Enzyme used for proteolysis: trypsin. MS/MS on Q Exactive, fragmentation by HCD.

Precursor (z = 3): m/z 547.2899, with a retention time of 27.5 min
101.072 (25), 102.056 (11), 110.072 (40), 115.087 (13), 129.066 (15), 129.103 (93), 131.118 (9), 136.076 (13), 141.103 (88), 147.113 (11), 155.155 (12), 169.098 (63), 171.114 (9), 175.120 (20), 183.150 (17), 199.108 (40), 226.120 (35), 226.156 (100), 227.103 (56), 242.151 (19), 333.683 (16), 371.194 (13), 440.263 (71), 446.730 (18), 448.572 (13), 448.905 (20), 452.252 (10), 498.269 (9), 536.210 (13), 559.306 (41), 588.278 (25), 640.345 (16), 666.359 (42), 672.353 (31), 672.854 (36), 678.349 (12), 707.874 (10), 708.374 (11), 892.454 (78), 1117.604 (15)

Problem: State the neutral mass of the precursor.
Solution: Taking the proton mass 1.00728 off the m/z and then multiplying by 3 gives 1638.848 Da.

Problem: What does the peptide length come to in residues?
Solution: 16 residues in total.

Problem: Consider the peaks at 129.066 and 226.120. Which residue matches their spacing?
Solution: The spacing of 97.054 matches proline (P), whose residue mass is 97.053.

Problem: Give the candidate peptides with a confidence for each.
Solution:
  GAPAPEPKPEPEPPAR	0.99

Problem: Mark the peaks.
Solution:
101.072	a2
102.056	imm. E
129.066	b2
175.120	y1
226.120	b3
333.683	y6^2+
440.263	y4
446.730	y8^2+
452.252	int. PEPK
559.306	y10^2+
666.359	y6
672.353	y12^2+
672.854	y12^2+ 13C
678.349	int. PEPKPE
707.874	y13^2+
708.374	y13^2+ 13C
892.454	y8
1117.604	y10

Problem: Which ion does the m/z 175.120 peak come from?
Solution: The ion y1 accounts for m/z 175.120: the last residue (R), charge 1+.